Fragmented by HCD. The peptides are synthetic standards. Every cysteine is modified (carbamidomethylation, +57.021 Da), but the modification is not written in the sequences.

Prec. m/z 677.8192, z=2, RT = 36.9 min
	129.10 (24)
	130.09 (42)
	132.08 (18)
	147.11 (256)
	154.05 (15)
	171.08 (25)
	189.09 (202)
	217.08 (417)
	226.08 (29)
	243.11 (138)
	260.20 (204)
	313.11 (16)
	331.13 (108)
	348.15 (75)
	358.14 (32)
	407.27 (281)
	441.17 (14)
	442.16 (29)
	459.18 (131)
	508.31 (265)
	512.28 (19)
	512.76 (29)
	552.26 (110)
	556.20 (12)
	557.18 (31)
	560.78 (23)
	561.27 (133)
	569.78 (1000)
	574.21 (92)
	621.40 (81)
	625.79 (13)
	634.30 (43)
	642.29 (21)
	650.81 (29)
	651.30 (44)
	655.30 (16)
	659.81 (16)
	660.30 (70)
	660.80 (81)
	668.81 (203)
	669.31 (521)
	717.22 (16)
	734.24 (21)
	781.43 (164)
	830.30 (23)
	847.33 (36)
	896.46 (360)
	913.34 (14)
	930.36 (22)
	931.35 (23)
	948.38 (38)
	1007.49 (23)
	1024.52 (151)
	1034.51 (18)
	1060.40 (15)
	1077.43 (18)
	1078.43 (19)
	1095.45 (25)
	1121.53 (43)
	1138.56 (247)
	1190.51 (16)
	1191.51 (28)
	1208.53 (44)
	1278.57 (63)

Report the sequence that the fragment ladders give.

The precursor m/z of 677.8192 at charge 2+ translates to a neutral mass of 1353.624 Da.

Starting from water plus a proton (19.018), the y series reads from the C-terminus:
y1 147.11: +128.09 = K
y2 260.20: +113.09 = L/I
y3 407.27: +147.07 = F
y4 508.31: +101.04 = T
y5 621.40: +113.09 = L/I
y6 781.43: +160.03 = C(+57.02)
y7 896.46: +115.03 = D
y8 1024.52: +128.06 = Q
y9 1138.56: +114.04 = N
From the final y ion to the full peptide (MH+): 216.07 = a mass that would fit D + T, or E + S

We read the b series from the N-terminus, starting from a proton (1.007):
b2 217.08: +216.07 = a mass that would fit D + T, or E + S
b3 331.13: +114.05 = N
b4 459.18: +128.05 = Q
b5 574.21: +115.03 = D
b6 734.24: +160.03 = C(+57.02)
b7 847.33: +113.09 = L/I
b8 948.38: +101.05 = T
b9 1095.45: +147.07 = F
b10 1208.53: +113.08 = L/I
Step from the final b ion to the whole peptide (MH+ - H2O): 128.09 = K

These singly charged ions give only part of the sequence: [216.07]NQDCLTFLK. Any L could be I.

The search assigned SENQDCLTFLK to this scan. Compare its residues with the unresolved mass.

SE accounts for the 216.07 gap (calc. 216.075).
Calculated mass 1353.623 Da; observed 1353.624 Da.

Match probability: 99%
Peak labels: {"y1-18": 129.10, "y1-17": 130.09, "y1": 147.11, "a2": 189.09, "b2": 217.08, "internal-NQ": 243.11, "y2": 260.20, "b3-18": 313.11, "b3": 331.13, "internal-NQD": 358.14, "y3": 407.27, "b4-18": 441.17, "b4-17": 442.16, "b4": 459.18, "y4": 508.31, "y8(2+)": 512.76, "b5-18": 556.20, "b5-17": 557.18, "y9-18(2+)": 560.78, "y9-17(2+)": 561.27, "y9(2+)": 569.78, "b5": 574.21, "y5": 621.40, "y10-17(2+)": 625.79, "y10(2+)": 634.30, "precursor-18(2+)": 668.81, "precursor-17(2+)": 669.31, "b6-17": 717.22, "b6": 734.24, "y6": 781.43, "b7-17": 830.30, "b7": 847.33, "y7": 896.46, "b8-18": 930.36, "b8-17": 931.35, "b8": 948.38, "y8-17": 1007.49, "y8": 1024.52, "b9-18": 1077.43, "b9-17": 1078.43, "b9": 1095.45, "y9-17": 1121.53, "y9": 1138.56, "b10-18": 1190.51, "b10": 1208.53}